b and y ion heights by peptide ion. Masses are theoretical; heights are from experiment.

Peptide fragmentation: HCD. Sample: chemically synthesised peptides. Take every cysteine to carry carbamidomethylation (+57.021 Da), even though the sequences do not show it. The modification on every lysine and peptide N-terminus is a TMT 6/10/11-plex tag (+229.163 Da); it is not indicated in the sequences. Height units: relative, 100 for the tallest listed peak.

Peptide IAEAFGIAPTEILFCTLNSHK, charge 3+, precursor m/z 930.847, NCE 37
257.171 4 y2++
300.687 2 y3++
343.254 9 b1
357.708 2 y4++
376.276 30 y1
414.250 2 y5++
414.291 5 b2
464.774 4 y6++
513.335 25 y2
543.334 14 b3
544.790 5 y7++
600.367 23 y3
614.371 22 b4
618.324 6 y8++
674.866 4 y9++
714.410 25 y4
761.440 17 b5
818.461 69 b6
827.494 15 y5
894.979 2 y13++
928.541 16 y6
931.545 64 b7
1002.582 100 b8
1088.572 22 y7
1200.683 3 b10
1235.640 25 y8
1329.725 11 b11
1348.724 13 y9
1442.809 4 b12
1461.809 3 y10
1555.893 2 b13
1788.952 2 y13

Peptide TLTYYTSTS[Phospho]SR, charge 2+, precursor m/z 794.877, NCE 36
175.119 78 y1
262.151 67 y2
331.218 100 b1
444.302 56 b2
545.350 79 b3
708.413 79 b4
871.476 48 b5
972.524 30 b6
1059.556 15 b7

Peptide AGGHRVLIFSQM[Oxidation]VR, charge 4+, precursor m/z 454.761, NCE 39
120.081 78 imm F
175.119 25 y1
236.808 5 b5+++
269.831 4 b6+++
274.187 11 y2
301.207 3 b1
307.526 5 b7+++
318.660 2 y5++
354.709 39 b5++
358.229 4 b2
404.243 31 b6++
415.250 4 b3
421.223 12 y3
460.785 100 b7++
517.327 55 b8++
549.281 8 y4
552.309 2 b4
590.861 10 b9++
634.377 3 b10++
636.313 14 y5
698.407 2 b11++
783.382 2 y6
920.563 2 b7

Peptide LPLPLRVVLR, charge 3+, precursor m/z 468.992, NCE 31
175.119 53 y1
288.203 4 y2
321.724 3 y5++
343.254 81 b1
378.266 1 y6++
387.271 11 y3
426.793 7 y7++
440.307 8 b2
460.318 23 b6++
483.335 1 y8++
486.340 30 y4
509.852 9 b7++
531.861 100 y9++
553.391 84 b3
559.387 38 b8++
615.929 58 b9++
763.528 4 b5
852.578 2 y7
1117.766 1 b8